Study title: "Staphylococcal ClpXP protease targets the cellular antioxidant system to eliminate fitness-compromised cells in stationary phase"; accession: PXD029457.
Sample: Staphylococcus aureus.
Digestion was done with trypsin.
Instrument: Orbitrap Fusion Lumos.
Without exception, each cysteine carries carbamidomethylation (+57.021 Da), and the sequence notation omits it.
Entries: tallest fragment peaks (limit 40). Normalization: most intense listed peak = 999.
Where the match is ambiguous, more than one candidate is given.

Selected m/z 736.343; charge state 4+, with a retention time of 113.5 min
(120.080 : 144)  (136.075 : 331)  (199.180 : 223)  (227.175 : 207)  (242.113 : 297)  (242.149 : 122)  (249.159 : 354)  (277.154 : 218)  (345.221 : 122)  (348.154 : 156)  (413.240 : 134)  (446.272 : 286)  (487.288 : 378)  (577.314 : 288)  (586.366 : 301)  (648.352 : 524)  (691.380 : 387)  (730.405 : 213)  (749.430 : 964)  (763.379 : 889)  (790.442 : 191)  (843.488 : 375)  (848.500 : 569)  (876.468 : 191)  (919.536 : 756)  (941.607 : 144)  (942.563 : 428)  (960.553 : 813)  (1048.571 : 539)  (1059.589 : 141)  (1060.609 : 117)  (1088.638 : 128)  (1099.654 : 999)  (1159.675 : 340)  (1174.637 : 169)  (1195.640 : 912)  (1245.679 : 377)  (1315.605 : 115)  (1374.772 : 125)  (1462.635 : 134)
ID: ETTGSEFSSNLAAHIDQYDIDAMTGIR, probability 60%
Marked peaks: y7 at 763.379; y6 at 648.352; imm Y at 136.075; y5 at 577.314; y4 at 446.272; y8 at 876.468; imm F at 120.080; y3 at 345.221
Further peaks fit a co-eluting peptide: YLFEAVYGAGIIR, 2+, precursor 736.40. Ions: b2 at 277.154; y6 at 586.366; y7 at 749.430; y8 at 848.500; y9 at 919.536